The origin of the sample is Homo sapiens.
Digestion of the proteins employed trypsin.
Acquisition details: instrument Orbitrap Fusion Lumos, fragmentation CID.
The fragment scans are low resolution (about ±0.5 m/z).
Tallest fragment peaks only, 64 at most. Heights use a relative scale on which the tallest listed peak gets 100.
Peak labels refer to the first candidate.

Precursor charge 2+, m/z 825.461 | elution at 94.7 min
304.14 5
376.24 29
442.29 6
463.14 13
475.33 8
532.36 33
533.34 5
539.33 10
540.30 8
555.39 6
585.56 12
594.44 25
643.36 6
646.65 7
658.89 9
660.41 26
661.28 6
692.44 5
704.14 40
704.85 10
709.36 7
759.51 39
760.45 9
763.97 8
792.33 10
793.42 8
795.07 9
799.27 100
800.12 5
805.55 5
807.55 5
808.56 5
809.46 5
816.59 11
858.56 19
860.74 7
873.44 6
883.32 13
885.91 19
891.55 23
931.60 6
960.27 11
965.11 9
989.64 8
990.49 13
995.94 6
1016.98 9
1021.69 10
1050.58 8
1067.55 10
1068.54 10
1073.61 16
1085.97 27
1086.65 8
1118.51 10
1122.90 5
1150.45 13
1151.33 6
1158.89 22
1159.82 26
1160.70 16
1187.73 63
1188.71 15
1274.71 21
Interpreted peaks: y1 +K(tmt) (376.24), y2 +V (475.33), y3 +G (532.36), y4 +Q (660.41), y5 +V (759.51), y6 +V (858.56), y7 +M (989.64), y9 +PT (1187.73), y9²⁺ (594.44), y10²⁺ +E (658.89), b4 (463.14), b6 +PT (661.28), b7 +M (792.33), b8 +V (891.55), b9 +V (990.49), b10 +Q (1118.51), b12 +GV (1274.71), y8-NH3 (1073.61), b8-H2O (873.44), p-H2O²⁺ (816.59), y3 M+1 (533.34), y5 M+1 (760.45), y9 M+1 (1188.71)
Best candidate: YGIEPTMVVQGVK(tmt)
Match probability: 0.99
Runners-up: nothing close
PTMs: a TMT 6/10/11-plex tag on K13
Molecular formula: C72[13C]4H125N16[15N]O21S
Monoisotopic mass: 1648.9061 Da
Cleavages seen: 9 of 12
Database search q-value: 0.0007
Protein's organism: Homo sapiens